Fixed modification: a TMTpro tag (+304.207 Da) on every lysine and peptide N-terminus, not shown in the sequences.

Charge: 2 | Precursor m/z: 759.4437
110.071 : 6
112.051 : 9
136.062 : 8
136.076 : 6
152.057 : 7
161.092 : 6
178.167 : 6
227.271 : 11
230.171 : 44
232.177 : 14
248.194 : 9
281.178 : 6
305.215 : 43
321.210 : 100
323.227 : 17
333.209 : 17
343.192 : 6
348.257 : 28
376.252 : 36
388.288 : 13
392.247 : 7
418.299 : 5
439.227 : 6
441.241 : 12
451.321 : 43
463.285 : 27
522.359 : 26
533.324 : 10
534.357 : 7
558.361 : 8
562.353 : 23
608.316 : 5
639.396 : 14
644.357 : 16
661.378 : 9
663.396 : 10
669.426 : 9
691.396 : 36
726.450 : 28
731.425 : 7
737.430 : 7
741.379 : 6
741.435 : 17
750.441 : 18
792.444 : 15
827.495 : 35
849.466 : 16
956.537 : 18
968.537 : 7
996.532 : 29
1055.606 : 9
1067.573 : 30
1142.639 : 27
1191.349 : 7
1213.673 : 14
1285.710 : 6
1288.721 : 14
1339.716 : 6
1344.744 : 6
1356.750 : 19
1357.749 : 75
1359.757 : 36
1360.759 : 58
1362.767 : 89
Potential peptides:
#1 ASVETGFAK, probability 99%
Modified residues: only the fixed ones; Theoretical neutral mass: 1516.8746 Da; Mass error: -1.2 ppm; Backbone bonds with an ion: 8 of 8; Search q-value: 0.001; Organism: Homo sapiens; Neutral mass: 1516.873 Da; Stretches of unproven order: none
Peak labels:
- 305.215: intact tag
- 348.257: a1
- 376.252: b1
- 451.321: y1
- 463.285: b2
- 522.359: y2
- 534.357: a3
- 562.353: b3
- 663.396: a4
- 669.426: y3
- 691.396: b4
- 726.450: y4
- 750.441: precursor-18^2
- 792.444: b5
- 827.495: y5
- 849.466: b6
- 956.537: y6
- 968.537: a7
- 996.532: b7
- 1055.606: y7
- 1067.573: b8
- 1142.639: y8

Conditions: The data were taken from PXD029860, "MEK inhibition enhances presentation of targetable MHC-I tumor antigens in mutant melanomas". organism=Homo sapiens. Experimental condition: strain: SK-MEL-28; material: melanoma cells. Digestion: trypsin. Mass spectrometer Orbitrap Exploris 480, fragmentation HCD.